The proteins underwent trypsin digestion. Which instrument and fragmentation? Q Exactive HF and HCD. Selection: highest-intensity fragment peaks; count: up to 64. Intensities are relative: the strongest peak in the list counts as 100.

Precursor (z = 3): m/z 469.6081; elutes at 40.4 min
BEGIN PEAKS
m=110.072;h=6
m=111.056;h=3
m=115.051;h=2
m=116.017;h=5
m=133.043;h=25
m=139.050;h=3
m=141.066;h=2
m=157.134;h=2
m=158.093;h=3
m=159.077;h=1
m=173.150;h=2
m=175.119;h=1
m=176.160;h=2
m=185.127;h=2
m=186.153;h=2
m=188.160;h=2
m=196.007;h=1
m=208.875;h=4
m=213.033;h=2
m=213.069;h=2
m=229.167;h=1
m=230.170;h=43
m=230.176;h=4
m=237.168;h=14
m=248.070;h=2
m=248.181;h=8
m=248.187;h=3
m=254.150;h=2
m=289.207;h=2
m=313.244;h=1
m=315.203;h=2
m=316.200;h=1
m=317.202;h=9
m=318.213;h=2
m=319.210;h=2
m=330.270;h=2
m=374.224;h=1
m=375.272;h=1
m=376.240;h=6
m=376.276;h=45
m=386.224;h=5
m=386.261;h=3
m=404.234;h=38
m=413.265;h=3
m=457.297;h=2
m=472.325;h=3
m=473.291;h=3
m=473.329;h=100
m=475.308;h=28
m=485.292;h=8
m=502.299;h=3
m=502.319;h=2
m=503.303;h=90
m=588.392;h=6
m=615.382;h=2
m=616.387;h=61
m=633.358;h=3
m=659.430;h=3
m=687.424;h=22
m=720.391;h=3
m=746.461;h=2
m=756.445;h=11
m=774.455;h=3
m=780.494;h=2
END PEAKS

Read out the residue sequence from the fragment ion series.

The neutral mass of the precursor (m/z 469.6081, 3+) is 1405.802 Da.

y ions in order from the C-terminus, measured from water plus a proton (19.018):
y1 376.276: +357.258 = K(+229.16)
y2 473.329: +97.053 = P
y3 633.358: +160.029 = C(+57.02)
y4 720.391: +87.033 = S
Subtracting the last y ion from MH+: 686.42 = a gap, not read here

From a start of one proton (1.007), the b ions read from the N-terminal end:
b1 317.202: +316.195 = S with the terminal +229.16
b2 404.234: +87.032 = S
b3 503.303: +99.069 = V
b4 616.387: +113.084 = L/I
b5 687.424: +71.037 = A
b6 774.455: +87.031 = S
Whole peptide (MH+, less water) minus the last b ion: 614.34 = a gap, not read here

[+229.1629]-SSVLASC[+57.0215]PK[+229.1629] matches; calculated mass 1405.800 Da. Telling L from I takes more than these masses.

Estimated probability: 99%
Peak assignments:
* 376.276 = y(1)+
* 473.329 = y(2)+
* 237.168 = y(2)++
* 633.358 = y(3)+
* 720.391 = y(4)+
* 502.299 = y(7)++
* 317.202 = b(1)+
* 404.234 = b(2)+
* 503.303 = b(3)+
* 616.387 = b(4)+
* 687.424 = b(5)+
* 774.455 = b(6)+
* 386.224 = b(2)-H2O+
* 485.292 = b(3)-H2O+
* 756.445 = b(6)-H2O+
* 289.207 = a(1)+
* 376.240 = a(2)+
* 475.308 = a(3)+
* 588.392 = a(4)+
* 659.430 = a(5)+
* 746.461 = a(6)+
* 141.066 = int AS-H2O
* 157.134 = int LA-CO
* 159.077 = int AS
* 185.127 = int LA
* 248.070 = int SC[+57.0215]
* 133.043 = imm(C(cam))
* 230.170 = cleaved tag